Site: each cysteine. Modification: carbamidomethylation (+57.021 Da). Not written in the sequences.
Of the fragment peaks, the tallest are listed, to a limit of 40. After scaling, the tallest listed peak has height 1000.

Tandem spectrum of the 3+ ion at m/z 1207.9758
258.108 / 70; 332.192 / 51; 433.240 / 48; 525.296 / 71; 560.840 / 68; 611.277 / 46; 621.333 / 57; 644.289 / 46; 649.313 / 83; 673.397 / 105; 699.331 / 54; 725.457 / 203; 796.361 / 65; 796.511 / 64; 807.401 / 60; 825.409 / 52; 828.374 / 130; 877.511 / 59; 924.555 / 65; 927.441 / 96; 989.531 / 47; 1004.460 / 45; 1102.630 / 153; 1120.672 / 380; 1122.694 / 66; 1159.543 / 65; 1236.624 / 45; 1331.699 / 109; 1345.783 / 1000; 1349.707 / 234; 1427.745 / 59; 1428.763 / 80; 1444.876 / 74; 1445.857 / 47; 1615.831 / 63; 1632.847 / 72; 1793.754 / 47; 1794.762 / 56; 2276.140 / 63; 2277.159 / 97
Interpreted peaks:
- 725.46: y7
- 924.56: y9 +QA
- 1120.67: y11 +PV
- 560.84: y11^2
- 1345.78: y13 +PQ
- 673.40: y13^2
- 1236.62: b11
- 1349.71: b12 +L
- 1632.85: b15 +PSV
- 2276.14: b21
- 1427.75: y27-NH3^2
- 1331.70: b12-H2O
- 1615.83: b15-NH3
- 258.11: internal-QE
- 611.28: internal-PQEQQ
- 621.33: internal-PQPVQA
- 2277.16: b21 iso1
Candidates:
1) EAKPVPQEQQTLPSVSAEQEVPQPVQAPASLLPK isolated at M+1 (prob. 0.90)
Molecular formula: C160H262N42O53 | Calculated monoisotopic mass: 3619.9097 Da | Intensity explained: 64% | Source protein: Uncharacterized protein C1orf198 homolog (Q8C3W1) | Organism: Mus musculus | Order not shown by the fragments: E1-T11, P13-V15, S16-V21, P22-Q23, P24-V25, Q26-A27, P28-K34

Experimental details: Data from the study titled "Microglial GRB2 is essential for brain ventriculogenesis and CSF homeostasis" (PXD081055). The sample material stems from Mus musculus. Experimental condition: material: whole brain; genotype: wild type (Grb2 fl/fl control). Cleaved with trypsin. Spectra were acquired by HCD fragmentation; the instrument was Q Exactive Plus.